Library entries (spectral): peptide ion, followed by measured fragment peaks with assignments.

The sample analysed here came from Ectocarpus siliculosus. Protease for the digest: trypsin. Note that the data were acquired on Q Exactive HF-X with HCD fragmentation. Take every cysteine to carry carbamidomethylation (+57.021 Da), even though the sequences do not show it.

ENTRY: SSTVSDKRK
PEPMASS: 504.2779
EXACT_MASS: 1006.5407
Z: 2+
72.082;0.023 imm(V), 73.048;0.108,
74.061;0.085 imm(T), 84.081;0.081 imm(K-NH3),
91.058;0.161, 101.108;0.023 imm(K),
129.067;0.049, 129.092;0.036,
129.103;0.904 y1-H2O, 137.861;0.021,
147.077;0.110 a2, 147.113;0.131 y1,
149.045;0.356, 150.046;0.096,
151.043;0.022, 167.056;0.694,
168.056;0.232, 169.053;0.078,
173.129;0.051, 175.071;0.101 b2,
175.120;0.027, 189.088;0.045,
201.125;0.051, 203.104;0.036,
215.840;0.119, 217.083;0.039,
221.085;0.067, 231.099;0.053,
234.147;0.020, 235.149;0.023,
239.096;0.141, 240.135;0.031,
241.094;0.039, 257.199;0.090,
258.110;0.194 b3-H2O, 258.183;0.022,
261.885;0.018, 275.209;0.590,
275.242;0.037, 276.121;0.051 b3,
281.052;0.174, 282.053;0.193,
283.051;0.077, 299.023;0.037,
299.063;1.000, 301.060;0.465,
302.260;0.035, 302.292;0.027,
303.171;0.019, 303.214;0.061 y2,
317.187;0.019 y5^2+, 326.972;0.022,
340.172;0.021, 341.020;0.029,
343.017;0.029, 344.977;0.158,
345.978;0.200, 346.976;0.120,
353.196;0.036, 357.179;0.044 b4-H2O,
359.030;0.116, 359.196;0.095,
360.030;0.174, 361.028;0.099,
364.070;0.026, 366.722;0.047 y6^2+,
377.207;0.060, 400.988;0.047,
404.254;0.036, 408.242;0.095 y7-H2O^2+,
415.039;0.138, 416.038;0.423,
417.036;0.334, 417.246;0.182 y7^2+,
418.995;0.162, 431.229;0.033 b8^2+,
431.312;0.194 y3, 433.250;0.021,
434.240;0.025, 440.231;0.073,
452.245;0.029 y8-NH3^2+, 460.765;0.081 y8^2+,
461.273;0.058, 486.201;0.026,
486.271;0.098, 487.286;0.069,
495.274;0.118 precursor-H2O^2+, 546.339;0.045 y4,
633.368;0.302 y5, 732.437;0.141 y6,
791.420;0.032, 833.495;0.067 y7,
1023.247;0.020
Posterior probability: 99%

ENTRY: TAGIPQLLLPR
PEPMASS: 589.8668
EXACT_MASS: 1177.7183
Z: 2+
84.045;0.063 imm(Q-NH3), 84.081;0.202,
86.097;0.958 imm(L/I), 87.056;0.106,
92.945;0.039, 101.071;0.072 imm(Q),
102.056;0.076, 102.092;0.051,
110.072;0.069, 115.087;0.052,
120.081;0.647, 123.117;0.353,
129.103;0.275, 130.066;0.039,
130.086;0.055, 134.994;0.047,
136.076;0.208, 143.095;0.133,
143.118;0.211, 145.050;0.072,
145.098;0.131 a2, 147.113;0.094,
152.057;0.049, 157.061;0.039,
166.159;0.049, 173.092;0.243 b2,
173.129;0.038, 175.119;0.184 y1,
181.087;0.045, 184.072;0.041,
184.133;0.096, 187.108;0.038,
187.144;0.041, 202.083;0.096,
202.108;0.471, 207.112;0.105,
210.026;0.040, 214.962;0.144,
226.119;0.127, 227.140;0.047,
230.078;0.072, 230.114;0.734 b3,
233.165;0.156, 234.124;0.057,
235.109;0.064, 245.150;0.124,
258.142;0.142, 262.086;0.054,
262.120;0.041, 267.147;0.159,
272.172;0.090 y2, 281.146;0.056,
284.186;0.119, 284.683;0.141,
302.281;0.048, 315.203;0.342 a4,
325.724;0.051, 329.147;0.043,
331.204;0.062, 339.204;0.044 int. IPQ,
343.158;0.038, 343.198;0.084 b4,
346.150;0.156, 349.155;0.038,
354.661;0.042, 361.167;0.065,
385.255;0.059 y3, 389.252;0.046,
410.257;0.042 y7-NH3^2+, 418.772;0.218 y7^2+,
420.202;0.049, 423.201;0.057,
446.195;0.038, 448.197;0.157,
455.200;0.062, 469.291;0.043,
485.286;0.096, 498.339;0.051 y4,
533.285;0.084, 544.327;0.039,
549.261;0.038, 561.280;0.231,
611.424;0.096 y5, 644.312;0.038,
651.862;0.085, 657.405;0.044,
661.390;0.066, 708.316;0.077,
716.877;0.041, 725.396;0.329,
774.928;0.157, 832.443;0.154,
836.535;1.000 y7, 847.463;0.064,
880.953;0.083, 889.463;0.367,
918.507;0.047, 946.005;0.122,
1006.640;0.088 y9, 1019.538;0.045
Posterior probability: 99%

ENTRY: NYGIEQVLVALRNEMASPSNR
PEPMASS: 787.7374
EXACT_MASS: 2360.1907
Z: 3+
171.112;0.048 int. GI, 173.127;0.052,
175.119;0.125 y1, 183.149;0.042,
185.128;0.042 int. AL, 185.165;0.039,
187.144;0.056, 193.097;0.035,
199.180;0.036, 200.140;0.039 int. QV-CO,
201.123;0.085, 202.107;0.074,
203.084;0.055 int. MA, 213.086;0.042,
214.687;0.035, 215.138;0.077 int. IE-CO,
226.083;0.041, 227.176;0.076,
228.135;0.052 int. QV, 233.092;0.109,
233.128;0.039, 233.164;0.048,
243.133;0.085 int. IE, 244.167;0.035,
250.118;0.556 a2, 258.108;0.064 int. EQ,
261.086;0.073 b2-NH3, 278.113;0.399 b2,
279.284;0.043, 301.119;0.037,
302.256;0.053, 302.291;0.077,
315.203;0.057, 316.170;0.196,
330.061;0.070, 332.123;0.047,
335.135;0.313 b3, 356.219;0.051,
357.180;0.039, 371.189;0.043 int. IEQ,
420.216;0.050, 427.255;0.059,
428.237;0.044, 429.250;0.046,
445.211;0.152, 447.259;0.037,
449.192;0.071, 460.207;0.040,
530.295;0.047, 537.256;0.038,
557.273;0.057, 558.295;0.208,
581.274;0.055 y10^2+, 585.283;0.049,
612.251;0.126, 631.314;0.055 y6,
633.378;0.055, 637.353;0.078,
637.819;0.089 y11^2+, 649.338;0.047,
666.341;0.109, 673.333;0.206 y12^2+,
676.284;0.079, 687.371;0.043,
711.322;0.075, 714.344;0.048,
722.869;0.230 y13^2+, 737.349;0.045,
750.380;0.062, 755.427;0.048,
761.367;0.057, 774.386;0.088,
776.401;0.057, 779.409;0.497 y14^2+,
828.942;0.255 y15^2+, 850.446;0.048,
851.430;0.050, 858.391;0.109,
884.456;0.089 y16-NH3^2+, 892.972;0.326 y16^2+,
901.441;0.071, 918.399;0.075,
919.427;0.067, 935.483;0.052,
943.488;0.052, 948.488;0.098 y17-H2O^2+,
957.496;0.986 y17^2+, 959.456;0.080,
962.485;0.060, 1014.051;0.177,
1014.538;0.213, 1034.509;0.057,
1042.547;1.000 y19^2+, 1047.504;0.129,
1048.528;0.061, 1120.547;0.061,
1129.064;0.121, 1129.567;0.225,
1331.686;0.069, 1427.696;0.044 y13-NH3
Posterior probability: 99%

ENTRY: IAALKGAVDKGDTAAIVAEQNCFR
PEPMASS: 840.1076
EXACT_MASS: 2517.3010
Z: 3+
173.092;0.034 int. TA, 175.119;0.076 y1,
178.053;0.056, 185.128;0.317 b2,
185.164;0.036, 211.144;0.035,
242.186;0.065 int. LK, 244.127;0.049 int. DK,
256.165;0.531 b3, 322.187;0.039 y2,
341.255;0.138 a4, 369.249;0.135 b4,
416.179;0.033 int. DKGD, 456.319;0.036,
482.219;0.055 y3, 497.346;0.052 b5,
512.235;0.028 y8^2+, 544.272;0.047,
554.364;0.039 b6, 570.330;0.093 b12^2+,
596.259;0.132 y4, 599.824;0.058,
605.842;0.030, 611.847;0.031 b13-H2O^2+,
620.852;0.046 b13^2+, 625.406;0.098 b7,
635.345;0.028, 642.374;0.047,
647.362;0.050 b14-H2O^2+, 647.859;0.051 b14-NH3^2+,
656.370;0.103 b14^2+, 659.299;0.060,
669.882;0.035, 677.887;0.108,
682.879;0.104 b15-H2O^2+, 691.885;0.303 b15^2+,
724.318;0.263 y5, 724.469;0.140 b8,
725.919;0.029, 727.415;0.052,
727.907;0.033, 734.430;0.115,
737.350;0.029, 739.427;0.041 b16-H2O^2+,
741.424;0.034, 741.921;0.039,
748.428;0.172 b16^2+, 758.371;0.032,
772.389;0.049, 783.956;0.037,
784.466;0.039, 797.961;0.074 b17^2+,
798.476;0.063, 815.382;0.046,
818.492;0.043, 818.807;0.134,
831.385;0.037, 834.120;0.030,
834.459;0.070, 834.773;0.046,
836.347;0.030, 853.361;0.450 y6,
856.531;0.034, 871.445;0.032,
886.426;0.068, 907.370;0.049 y7-NH3,
924.398;1.000 y7, 943.495;0.033,
945.549;0.035, 946.561;0.036,
967.597;0.043 b10, 975.456;0.028,
999.513;0.054, 1006.437;0.058 y8-NH3,
1011.488;0.135 y19^2+, 1014.522;0.052,
1023.467;0.952 y8, 1056.551;0.028,
1075.540;0.099 y20^2+, 1076.039;0.147 y20^2+ isotope,
1094.622;0.032, 1098.586;0.030,
1109.589;0.030, 1127.609;0.094,
1136.551;0.387 y9, 1139.627;0.052,
1140.653;0.036, 1167.602;0.034 y22^2+,
1198.641;0.070, 1207.589;0.255 y10,
1240.689;0.030 b13, 1278.624;0.110 y11,
1311.735;0.045 b14, 1312.718;0.030,
1379.675;0.065 y12, 1382.766;0.095 b15,
1494.708;0.030 y13, 1495.813;0.039,
1496.855;0.032, 1551.721;0.063 y14
Posterior probability: 99%

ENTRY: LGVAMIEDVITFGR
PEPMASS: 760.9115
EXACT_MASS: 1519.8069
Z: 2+
110.071;0.229, 112.051;0.365,
120.081;0.988 imm(F), 123.117;0.184,
126.035;0.087, 129.102;0.458 int. GV-CO,
130.086;0.098, 133.706;0.102,
134.994;0.112, 136.062;0.245,
136.076;0.539, 143.119;0.099 a2,
147.112;0.142, 152.057;0.277,
157.098;0.105 int. GV, 158.092;0.108 y1-NH3,
159.091;0.156, 171.113;0.355 b2,
173.129;0.444, 175.119;0.261 y1,
177.103;0.107, 185.129;0.124,
199.181;0.111, 201.124;0.301,
202.107;0.311, 203.084;0.116 int. AM,
204.069;0.185, 207.561;0.091,
215.139;0.101 int. IT, 216.124;0.117,
217.137;0.146, 221.129;0.111,
225.160;0.132, 228.134;0.305 int. GVA,
257.132;0.127, 270.181;0.553 b3,
283.144;0.141, 299.061;0.133,
300.061;0.105, 302.256;0.198,
302.295;0.192, 312.049;0.127,
313.223;0.149 a4, 316.170;0.110 int. AMI,
341.218;0.331 b4, 348.074;0.105,
359.172;0.143 int. GVAM, 361.030;0.113,
373.193;0.146, 396.263;0.146,
440.158;0.100, 472.254;0.192 b5,
480.254;0.289 y4, 593.341;0.215 y5,
677.344;0.119, 692.409;0.322 y6,
725.346;0.102, 794.416;0.144,
807.434;0.391 y7, 894.469;0.125,
894.968;0.212, 919.443;0.124 y8-NH3,
936.487;1.000 y8, 937.466;0.497,
976.502;0.166, 1040.519;0.194,
1049.564;0.866 y9, 1180.596;0.649 y10,
1251.641;0.487 y11
Posterior probability: 99%